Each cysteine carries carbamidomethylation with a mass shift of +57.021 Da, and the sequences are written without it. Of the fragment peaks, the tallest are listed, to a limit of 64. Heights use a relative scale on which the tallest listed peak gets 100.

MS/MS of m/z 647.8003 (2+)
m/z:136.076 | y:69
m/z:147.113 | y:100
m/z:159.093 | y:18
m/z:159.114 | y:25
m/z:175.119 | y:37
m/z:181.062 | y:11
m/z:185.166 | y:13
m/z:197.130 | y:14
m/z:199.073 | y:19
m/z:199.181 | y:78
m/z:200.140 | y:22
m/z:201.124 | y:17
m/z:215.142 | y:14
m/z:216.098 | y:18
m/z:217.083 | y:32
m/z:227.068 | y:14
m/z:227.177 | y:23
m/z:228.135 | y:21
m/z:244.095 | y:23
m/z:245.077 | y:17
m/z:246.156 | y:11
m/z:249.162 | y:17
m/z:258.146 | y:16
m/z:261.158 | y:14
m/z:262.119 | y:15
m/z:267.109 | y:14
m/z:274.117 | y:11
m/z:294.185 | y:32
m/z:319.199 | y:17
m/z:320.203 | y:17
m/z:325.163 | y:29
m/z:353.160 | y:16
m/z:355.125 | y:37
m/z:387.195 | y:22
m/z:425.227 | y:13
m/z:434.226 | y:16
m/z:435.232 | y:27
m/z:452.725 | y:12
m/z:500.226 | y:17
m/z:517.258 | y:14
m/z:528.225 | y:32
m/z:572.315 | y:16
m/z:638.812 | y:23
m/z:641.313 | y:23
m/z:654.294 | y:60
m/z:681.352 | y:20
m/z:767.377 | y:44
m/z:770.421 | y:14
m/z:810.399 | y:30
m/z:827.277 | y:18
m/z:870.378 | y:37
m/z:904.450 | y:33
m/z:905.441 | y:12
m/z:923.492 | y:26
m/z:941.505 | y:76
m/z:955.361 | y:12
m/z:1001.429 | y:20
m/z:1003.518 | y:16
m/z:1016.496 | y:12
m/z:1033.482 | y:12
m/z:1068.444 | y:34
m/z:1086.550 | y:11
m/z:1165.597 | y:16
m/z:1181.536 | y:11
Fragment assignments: y1 +K 147.11, y2 +F 294.19, y3 +M 425.23, y6 +GGD 654.29, y7 +I 767.38, y8 +H 904.45, y8²⁺ 452.73, y9 +E 1033.48, b2 +FN 262.12, b4 +EH 528.23, b5 +I 641.31, b8 +GGD 870.38, b9 +M 1001.43, a4 500.23, int IGG 228.14
First choice: FNEHIGGDMFK
ID confidence: confident
Elemental formula: C58H83N15O17S
Theoretical neutral mass: 1293.5812 Da
Precursor mass error: +3.7 ppm
Explained intensity: 30%
Bonds covered: 7 of 10
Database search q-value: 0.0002
Residues the ladder does not order: F1-N2, G6-D8

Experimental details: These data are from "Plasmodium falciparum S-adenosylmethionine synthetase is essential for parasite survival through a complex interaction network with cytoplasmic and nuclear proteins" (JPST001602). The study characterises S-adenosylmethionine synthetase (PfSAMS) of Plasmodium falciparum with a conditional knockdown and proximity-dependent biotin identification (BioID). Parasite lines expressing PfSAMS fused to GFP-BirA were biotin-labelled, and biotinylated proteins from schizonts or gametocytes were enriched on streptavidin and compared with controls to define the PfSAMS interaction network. Experimental condition: organism: Plasmodium falciparum; strain: NF54; extract: streptavidin pull-down of biotinylated proteins; method: nanoLC-MS/MS Orbitrap Exploris 480 DDA positive mode. Proteins were subjected to digestion with trypsin. Ions fragmented via HCD.